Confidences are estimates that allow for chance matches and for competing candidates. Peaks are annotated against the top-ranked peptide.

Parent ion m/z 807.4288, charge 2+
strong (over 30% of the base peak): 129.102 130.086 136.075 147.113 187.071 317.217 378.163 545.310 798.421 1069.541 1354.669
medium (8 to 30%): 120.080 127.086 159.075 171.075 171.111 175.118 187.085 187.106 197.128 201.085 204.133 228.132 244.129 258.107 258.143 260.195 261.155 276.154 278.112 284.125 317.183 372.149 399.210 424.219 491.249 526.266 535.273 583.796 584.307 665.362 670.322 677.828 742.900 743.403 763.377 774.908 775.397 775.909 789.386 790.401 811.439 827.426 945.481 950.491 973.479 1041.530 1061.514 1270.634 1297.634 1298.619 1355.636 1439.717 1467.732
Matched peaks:
147.113: y1 +K
260.195: y2 +I
317.217: y3 +G
545.310: y5 +PM
945.481: y10
742.900: y15^2
187.071: b2 +EG
811.439: b8
1069.541: b11 +GSN
535.273: b11^2
583.796: b12^2 +P
1297.634: b13 +M
1354.669: b14 +G
677.828: b14^2
1467.732: b15 +I
129.102: y1-H2O
130.086: y1-NH3
526.266: b11-H2O^2
159.075: a2
798.421: precursor-H2O^2
171.111: GL internal
743.403: y15^2 isotope
Call: EGLRNVAAGSNPMGIK (very high, 98%)
PTMs: none; Backbone bonds with an ion: 9 of 15; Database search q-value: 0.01; Measured neutral mass: 1612.843 Da; Stretches of unproven order: L3-V6, G9-N11

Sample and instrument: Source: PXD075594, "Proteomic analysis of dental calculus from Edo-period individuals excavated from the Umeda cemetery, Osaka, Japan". Sample details: organism: Homo sapiens; material: dental calculus (archaeological). Proteolysis: trypsin. Spectra from Q Exactive Plus, fragmentation method HCD.